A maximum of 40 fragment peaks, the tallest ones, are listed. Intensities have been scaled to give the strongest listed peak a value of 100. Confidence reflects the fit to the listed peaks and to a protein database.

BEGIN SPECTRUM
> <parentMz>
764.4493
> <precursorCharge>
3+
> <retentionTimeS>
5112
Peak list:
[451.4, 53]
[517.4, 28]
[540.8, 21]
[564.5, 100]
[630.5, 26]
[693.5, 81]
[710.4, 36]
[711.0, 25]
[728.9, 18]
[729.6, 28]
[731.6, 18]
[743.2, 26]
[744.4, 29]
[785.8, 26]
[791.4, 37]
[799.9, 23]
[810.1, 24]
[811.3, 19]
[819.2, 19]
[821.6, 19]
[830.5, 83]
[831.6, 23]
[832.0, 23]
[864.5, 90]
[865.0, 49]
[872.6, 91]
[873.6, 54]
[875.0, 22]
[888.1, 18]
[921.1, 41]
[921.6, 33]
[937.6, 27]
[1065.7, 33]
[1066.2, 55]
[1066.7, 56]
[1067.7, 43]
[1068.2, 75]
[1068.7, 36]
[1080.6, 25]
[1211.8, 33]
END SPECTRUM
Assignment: [TMTpro]-LVLNQPLQ[Deamidated]SYHELK[TMTpro] [probable]
Monoisotopic mass: 2290.3182 Da; Matched intensity: 56%; Cleavages seen: 10 of 13; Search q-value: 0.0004; Observed mass: 2290.326 Da; Stretches of unproven order: P6-Q8, S9-Y10
Fragment matches:
451.4: y1
517.4: b2
540.8: y6 2+
564.5: y2
630.5: b3
693.5: y3
710.4: y9 2+
731.6: b10 2+
744.4: b4
799.9: b11 2+
830.5: y4
864.5: b12 2+
872.6: b5
873.6: b5 M+1
888.1: y12 2+
921.1: b13 2+
937.6: y13 2+
1080.6: y6
1211.8: b8

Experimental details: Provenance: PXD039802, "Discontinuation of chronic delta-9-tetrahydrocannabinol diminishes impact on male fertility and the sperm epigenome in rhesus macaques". The sample derives from Macaca mulatta. Experimental condition: run type: fraction series; material: seminal fluid; mixed conditions: pre-THC, moderate THC, heavy THC and post-discontinuation samples plus pooled reference. Proteolysis was carried out with trypsin. Spectra from Orbitrap Fusion. MS2 resolution: low (0.5 m/z tolerance).